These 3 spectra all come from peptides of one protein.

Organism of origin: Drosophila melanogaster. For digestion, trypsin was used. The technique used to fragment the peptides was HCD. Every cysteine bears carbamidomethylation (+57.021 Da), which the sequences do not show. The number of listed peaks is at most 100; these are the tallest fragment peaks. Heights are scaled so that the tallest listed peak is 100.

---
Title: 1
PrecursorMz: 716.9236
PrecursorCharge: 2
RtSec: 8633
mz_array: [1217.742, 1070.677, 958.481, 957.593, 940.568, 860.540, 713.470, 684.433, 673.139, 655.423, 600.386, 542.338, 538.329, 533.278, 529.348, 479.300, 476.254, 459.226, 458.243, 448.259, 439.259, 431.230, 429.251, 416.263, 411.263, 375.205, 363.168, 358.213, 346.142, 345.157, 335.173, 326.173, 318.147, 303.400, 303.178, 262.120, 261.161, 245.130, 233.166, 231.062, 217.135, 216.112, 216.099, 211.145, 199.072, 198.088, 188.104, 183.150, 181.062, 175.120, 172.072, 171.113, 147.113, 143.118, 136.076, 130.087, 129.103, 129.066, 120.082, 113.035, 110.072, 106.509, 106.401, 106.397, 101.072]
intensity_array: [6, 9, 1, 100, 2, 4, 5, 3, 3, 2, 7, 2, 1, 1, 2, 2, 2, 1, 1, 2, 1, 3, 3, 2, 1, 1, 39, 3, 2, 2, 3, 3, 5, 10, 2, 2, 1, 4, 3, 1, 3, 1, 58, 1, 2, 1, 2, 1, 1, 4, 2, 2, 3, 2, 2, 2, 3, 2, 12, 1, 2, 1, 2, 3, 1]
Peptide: TNFLPFIALLQR
ID confidence: very strong
Not ruled out: none found
Ions assigned:
101.072: immonium Q
120.082: immonium F
175.120: y1
183.150: int LP-CO
188.104: a2
198.088: b2-H2O
199.072: b2-NH3
211.145: int LP
216.099: b2
217.135: int PF-CO
233.166: int FL-CO
245.130: int PF
261.161: int FL
262.120: int NF
303.178: y2
335.173: a3
345.157: b3-H2O
346.142: b3-NH3
358.213: int FLP
363.168: b3
375.205: int NFL
416.263: y3
429.251: int PFIA
448.259: a4
458.243: b4-H2O
459.226: b4-NH3
476.254: b4
479.300: y8²⁺
529.348: y4
542.338: int PFIAL
600.386: y5
655.423: int PFIALL
713.470: y6
860.540: y7
940.568: y8-NH3
957.593: y8
1070.677: y9
1217.742: y10

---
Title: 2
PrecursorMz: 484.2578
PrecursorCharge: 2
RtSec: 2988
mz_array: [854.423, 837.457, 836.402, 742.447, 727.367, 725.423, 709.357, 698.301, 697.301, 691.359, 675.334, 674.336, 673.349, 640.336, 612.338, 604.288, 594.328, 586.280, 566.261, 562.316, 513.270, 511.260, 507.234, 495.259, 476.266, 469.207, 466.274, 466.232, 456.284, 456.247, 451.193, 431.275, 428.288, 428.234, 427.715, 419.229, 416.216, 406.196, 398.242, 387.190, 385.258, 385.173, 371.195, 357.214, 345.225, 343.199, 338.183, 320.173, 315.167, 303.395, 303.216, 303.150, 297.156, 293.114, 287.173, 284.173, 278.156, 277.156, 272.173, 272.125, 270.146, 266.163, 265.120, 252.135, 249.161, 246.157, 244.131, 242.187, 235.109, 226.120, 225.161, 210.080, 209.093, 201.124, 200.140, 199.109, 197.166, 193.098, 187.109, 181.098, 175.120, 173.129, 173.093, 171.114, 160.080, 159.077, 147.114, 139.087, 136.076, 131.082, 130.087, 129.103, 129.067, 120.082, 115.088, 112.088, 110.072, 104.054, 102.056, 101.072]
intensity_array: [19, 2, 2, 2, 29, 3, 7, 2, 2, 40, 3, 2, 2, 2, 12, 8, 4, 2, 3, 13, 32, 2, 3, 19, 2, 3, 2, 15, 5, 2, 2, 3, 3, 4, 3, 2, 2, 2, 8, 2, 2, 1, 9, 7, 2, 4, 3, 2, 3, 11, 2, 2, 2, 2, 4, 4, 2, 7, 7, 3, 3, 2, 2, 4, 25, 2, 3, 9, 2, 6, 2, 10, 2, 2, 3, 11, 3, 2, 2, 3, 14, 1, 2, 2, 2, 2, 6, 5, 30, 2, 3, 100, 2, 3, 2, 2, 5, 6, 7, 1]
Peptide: LYEMQKR
ID confidence: very strong
Not ruled out: none found
Ions assigned:
101.072: immonium Q
102.056: immonium E
104.054: immonium M
112.088: immonium R-NH3
136.076: immonium Y
175.120: y1
249.161: a2
277.156: b2
303.216: y2
406.196: b3
427.715: y6²⁺
431.275: y3
562.316: y4
673.349: y5-H2O
674.336: y5-NH3
691.359: y5
854.423: y6

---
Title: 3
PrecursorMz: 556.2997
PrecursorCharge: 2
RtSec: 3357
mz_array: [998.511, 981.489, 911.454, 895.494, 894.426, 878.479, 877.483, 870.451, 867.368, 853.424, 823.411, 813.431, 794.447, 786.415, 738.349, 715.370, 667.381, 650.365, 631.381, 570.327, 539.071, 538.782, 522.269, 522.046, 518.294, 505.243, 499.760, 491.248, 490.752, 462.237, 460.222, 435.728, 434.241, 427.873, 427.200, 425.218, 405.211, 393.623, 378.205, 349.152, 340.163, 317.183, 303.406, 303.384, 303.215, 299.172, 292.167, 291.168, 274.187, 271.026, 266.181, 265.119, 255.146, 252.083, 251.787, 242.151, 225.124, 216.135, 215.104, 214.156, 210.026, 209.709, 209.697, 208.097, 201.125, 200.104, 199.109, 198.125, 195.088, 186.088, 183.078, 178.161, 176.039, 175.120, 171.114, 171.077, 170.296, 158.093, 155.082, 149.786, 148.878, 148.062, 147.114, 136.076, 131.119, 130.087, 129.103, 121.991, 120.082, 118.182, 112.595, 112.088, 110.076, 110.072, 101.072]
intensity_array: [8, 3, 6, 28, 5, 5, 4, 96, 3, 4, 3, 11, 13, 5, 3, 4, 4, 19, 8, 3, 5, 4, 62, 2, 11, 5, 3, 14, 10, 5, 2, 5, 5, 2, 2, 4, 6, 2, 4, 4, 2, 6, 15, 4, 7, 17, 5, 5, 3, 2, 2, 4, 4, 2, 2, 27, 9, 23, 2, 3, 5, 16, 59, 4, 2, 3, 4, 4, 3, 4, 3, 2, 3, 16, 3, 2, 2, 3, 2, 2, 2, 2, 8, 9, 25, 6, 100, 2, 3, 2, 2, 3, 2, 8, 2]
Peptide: IQGYKPSYR
ID confidence: very strong
Not ruled out: none found
Ions assigned:
101.072: immonium Q
112.088: immonium R-NH3
136.076: immonium Y
158.093: y1-NH3
175.120: y1
214.156: a2
225.124: b2-NH3
242.151: b2
299.172: b3
349.152: int QGY
425.218: y3
434.241: a4
435.728: y7²⁺
462.237: b4
490.752: y8-H2O²⁺
491.248: y8-NH3²⁺
499.760: y8²⁺
505.243: y4-NH3
522.269: y4
650.365: y5
813.431: y6
853.424: y7-NH3
870.451: y7
981.489: y8-NH3
998.511: y8

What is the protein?
LD23856p (FBgn 33734, Q7K4T8).

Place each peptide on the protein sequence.
IQGYKPSYR (65-73), TNFLPFIALLQR (241-252), LYEMQKR (442-448).

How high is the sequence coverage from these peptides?
Coverage = 28/458 residues = 6%.